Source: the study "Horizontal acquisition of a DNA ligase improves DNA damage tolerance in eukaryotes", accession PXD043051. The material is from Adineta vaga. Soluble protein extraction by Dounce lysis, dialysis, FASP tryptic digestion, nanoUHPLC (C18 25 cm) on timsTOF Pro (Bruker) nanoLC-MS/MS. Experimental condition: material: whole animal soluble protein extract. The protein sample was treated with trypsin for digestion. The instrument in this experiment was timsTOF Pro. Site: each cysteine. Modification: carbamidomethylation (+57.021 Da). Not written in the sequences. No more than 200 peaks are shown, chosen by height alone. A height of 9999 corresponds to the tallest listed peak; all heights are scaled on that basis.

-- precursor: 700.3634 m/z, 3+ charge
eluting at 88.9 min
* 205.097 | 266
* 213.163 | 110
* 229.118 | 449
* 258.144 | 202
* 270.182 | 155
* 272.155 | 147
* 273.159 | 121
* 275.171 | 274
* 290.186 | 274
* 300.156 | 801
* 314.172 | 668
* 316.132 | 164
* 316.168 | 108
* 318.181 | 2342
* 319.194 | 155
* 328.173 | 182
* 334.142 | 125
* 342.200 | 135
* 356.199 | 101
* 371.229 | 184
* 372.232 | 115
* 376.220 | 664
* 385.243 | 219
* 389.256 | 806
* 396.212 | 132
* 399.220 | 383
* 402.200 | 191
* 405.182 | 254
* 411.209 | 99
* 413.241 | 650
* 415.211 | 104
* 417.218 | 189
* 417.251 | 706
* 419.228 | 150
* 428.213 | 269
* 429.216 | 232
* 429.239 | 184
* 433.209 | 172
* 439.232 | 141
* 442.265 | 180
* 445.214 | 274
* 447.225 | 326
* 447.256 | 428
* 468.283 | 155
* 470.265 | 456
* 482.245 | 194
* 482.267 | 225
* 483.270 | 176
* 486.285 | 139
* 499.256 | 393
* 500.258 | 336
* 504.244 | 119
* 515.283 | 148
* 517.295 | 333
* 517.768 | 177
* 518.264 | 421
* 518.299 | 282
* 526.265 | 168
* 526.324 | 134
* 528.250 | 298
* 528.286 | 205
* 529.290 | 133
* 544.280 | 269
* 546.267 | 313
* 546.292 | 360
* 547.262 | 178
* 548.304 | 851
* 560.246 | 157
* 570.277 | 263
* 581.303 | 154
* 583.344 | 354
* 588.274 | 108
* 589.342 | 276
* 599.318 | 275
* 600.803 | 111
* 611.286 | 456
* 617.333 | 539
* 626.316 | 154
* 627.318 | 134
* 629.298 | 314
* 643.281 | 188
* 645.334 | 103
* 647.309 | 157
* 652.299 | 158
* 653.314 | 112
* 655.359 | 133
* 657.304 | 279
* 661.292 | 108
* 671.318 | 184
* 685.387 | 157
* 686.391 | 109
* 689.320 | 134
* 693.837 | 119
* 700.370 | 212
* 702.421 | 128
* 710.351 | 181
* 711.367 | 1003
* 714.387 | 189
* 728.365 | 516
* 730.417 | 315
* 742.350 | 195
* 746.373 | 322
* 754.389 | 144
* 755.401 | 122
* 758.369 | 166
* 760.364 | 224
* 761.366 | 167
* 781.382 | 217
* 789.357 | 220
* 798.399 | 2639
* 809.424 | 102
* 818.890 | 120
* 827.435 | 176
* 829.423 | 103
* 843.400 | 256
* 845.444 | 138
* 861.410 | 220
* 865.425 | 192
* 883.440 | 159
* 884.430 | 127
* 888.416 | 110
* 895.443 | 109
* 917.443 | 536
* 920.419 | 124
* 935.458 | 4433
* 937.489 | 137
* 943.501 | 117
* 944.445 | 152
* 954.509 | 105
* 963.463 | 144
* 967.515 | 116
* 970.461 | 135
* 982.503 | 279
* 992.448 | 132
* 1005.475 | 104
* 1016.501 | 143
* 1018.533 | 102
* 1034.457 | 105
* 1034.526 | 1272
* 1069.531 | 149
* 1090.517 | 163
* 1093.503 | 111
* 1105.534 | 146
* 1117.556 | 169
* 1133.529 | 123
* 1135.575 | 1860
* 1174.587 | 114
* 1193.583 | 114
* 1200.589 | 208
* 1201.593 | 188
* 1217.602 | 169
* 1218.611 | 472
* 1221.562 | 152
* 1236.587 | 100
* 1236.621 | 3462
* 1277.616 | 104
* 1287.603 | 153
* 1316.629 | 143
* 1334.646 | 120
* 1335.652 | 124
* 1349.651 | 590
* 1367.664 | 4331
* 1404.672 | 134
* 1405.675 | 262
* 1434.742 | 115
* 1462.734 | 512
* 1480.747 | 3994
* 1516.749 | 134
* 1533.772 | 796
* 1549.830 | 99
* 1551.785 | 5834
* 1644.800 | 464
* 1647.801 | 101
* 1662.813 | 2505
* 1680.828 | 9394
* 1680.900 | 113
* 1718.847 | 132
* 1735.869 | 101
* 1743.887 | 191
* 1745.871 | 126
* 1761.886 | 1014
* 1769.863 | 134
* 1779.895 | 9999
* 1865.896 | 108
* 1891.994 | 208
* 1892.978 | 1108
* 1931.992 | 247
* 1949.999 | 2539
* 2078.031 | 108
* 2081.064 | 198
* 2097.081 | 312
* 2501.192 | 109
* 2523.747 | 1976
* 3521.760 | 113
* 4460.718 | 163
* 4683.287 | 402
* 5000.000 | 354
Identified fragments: 275.171 = y2; 376.220 = y3; 447.256 = y4; 548.304 = y5; 711.367 = y6; 798.399 = y7; 935.458 = y8; 1034.526 = y9; 517.768 = y9++; 1135.575 = y10; 1236.621 = y11; 1367.664 = y12; 1480.747 = y13; 883.440 = y16++; 258.144 = y2-NH3; 917.443 = y8-H2O; 1117.556 = y10-H2O; 1218.611 = y11-H2O; 1349.651 = y12-H2O; 1462.734 = y13-H2O; 316.168 = b3-H2O; 544.280 = b5-H2O; 714.387 = b7-H2O; 270.182 = internal-GIV; 300.156 = internal-EGL; 316.132 = internal-MTT-H2O; 334.142 = internal-MTT; 342.200 = internal-IVE; 402.200 = internal-TATQ; 433.209 = internal-MTTV; 439.232 = internal-TTVH; 447.225 = internal-LMTT
Matches:
#1 YGIVEGLMTTVHSYTATQK - 90%
Mods: none; Chemical formula: C93H147N23O30S; Intensity explained: 31%; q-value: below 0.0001; Residues the ladder does not order: Y1-I3, V4-G6, Q18-K19